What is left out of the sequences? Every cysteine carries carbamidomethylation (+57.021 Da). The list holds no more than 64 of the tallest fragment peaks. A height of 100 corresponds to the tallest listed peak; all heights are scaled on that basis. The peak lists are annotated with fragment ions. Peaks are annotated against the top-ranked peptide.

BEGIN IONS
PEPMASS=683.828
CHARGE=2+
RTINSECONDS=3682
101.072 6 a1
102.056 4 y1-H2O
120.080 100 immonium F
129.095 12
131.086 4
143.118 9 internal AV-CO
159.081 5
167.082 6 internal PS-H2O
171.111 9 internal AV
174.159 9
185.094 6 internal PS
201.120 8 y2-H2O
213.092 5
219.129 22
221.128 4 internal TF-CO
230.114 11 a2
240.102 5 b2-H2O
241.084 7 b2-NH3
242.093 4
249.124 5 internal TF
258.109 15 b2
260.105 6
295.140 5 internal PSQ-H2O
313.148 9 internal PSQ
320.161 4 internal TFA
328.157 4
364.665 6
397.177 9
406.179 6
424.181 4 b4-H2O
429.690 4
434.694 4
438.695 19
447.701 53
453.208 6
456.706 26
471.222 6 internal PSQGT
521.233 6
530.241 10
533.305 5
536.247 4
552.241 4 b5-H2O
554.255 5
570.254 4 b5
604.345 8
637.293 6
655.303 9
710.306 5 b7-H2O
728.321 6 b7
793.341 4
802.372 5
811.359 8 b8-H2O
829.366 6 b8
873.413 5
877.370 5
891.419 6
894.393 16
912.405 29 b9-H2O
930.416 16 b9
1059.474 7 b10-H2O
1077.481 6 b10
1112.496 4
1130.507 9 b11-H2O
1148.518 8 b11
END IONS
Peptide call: QEPSQGTTTFAVT
How sure: 99%
Modified residues: none | Formula: C58H91N15O23 | Monoisotopic mass: 1365.6412 Da | Intensity explained: 52% | Bond coverage: 7 of 12 | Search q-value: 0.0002 | Protein: Immunoglobulin heavy constant alpha 1 (IGHA1, P01876) | Organism: Homo sapiens | Neutral mass: 1365.641 Da

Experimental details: In terms of species, the sample is from Homo sapiens. The study asks whether the salivary proteome differs between Parkinson's disease patients and age- and sex-matched healthy controls, as a potential source of biomarkers. Saliva from 24 patients and 15 controls was analysed by label-free LC-MS/MS, and upstream regulators were predicted. Sample conditions: material: saliva. Enzyme: trypsin. Instrument = Q Exactive.